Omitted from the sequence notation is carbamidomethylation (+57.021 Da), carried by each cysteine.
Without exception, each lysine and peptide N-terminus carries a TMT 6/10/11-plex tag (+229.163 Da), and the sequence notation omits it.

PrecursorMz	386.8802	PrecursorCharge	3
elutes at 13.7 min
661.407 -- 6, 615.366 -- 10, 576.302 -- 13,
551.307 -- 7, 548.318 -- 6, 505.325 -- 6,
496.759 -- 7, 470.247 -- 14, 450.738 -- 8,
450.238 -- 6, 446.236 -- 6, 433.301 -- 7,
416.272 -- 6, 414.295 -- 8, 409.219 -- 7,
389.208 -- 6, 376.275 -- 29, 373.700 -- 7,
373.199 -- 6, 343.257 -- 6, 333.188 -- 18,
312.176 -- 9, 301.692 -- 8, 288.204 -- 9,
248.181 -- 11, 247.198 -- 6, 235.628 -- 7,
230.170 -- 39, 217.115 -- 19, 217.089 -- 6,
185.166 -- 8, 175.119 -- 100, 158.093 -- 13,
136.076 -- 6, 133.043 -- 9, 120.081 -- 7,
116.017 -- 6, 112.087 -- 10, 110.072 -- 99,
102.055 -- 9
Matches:
#1 VSCLHASR, probability 99%
Elemental formula: C45[13C]4H84N15[15N]O14S
Mass error: +0.8 ppm
Matched intensity: 59%
Cleavages seen: 5 of 7
Neutral mass: 1157.619 Da
Fragment annotation:
ion	m/z
y1	175.119
y3	333.188
y4	470.247
y4++	235.628
b2	416.272
b3	576.302
y1-NH3	158.093
LHAS internal	409.219
H immonium	110.072
R-NH3 immonium	112.087
C(cam) immonium	133.043
whole tag	230.170

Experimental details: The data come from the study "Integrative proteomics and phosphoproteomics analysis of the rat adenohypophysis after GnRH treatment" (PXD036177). Biological source: Rattus norvegicus. Conditions of this sample: material: adenohypophysis; multiplexed conditions: negative control and GnRH (gonadorelin) treated. Digest: trypsin. Run on Q Exactive HF, fragmented with HCD.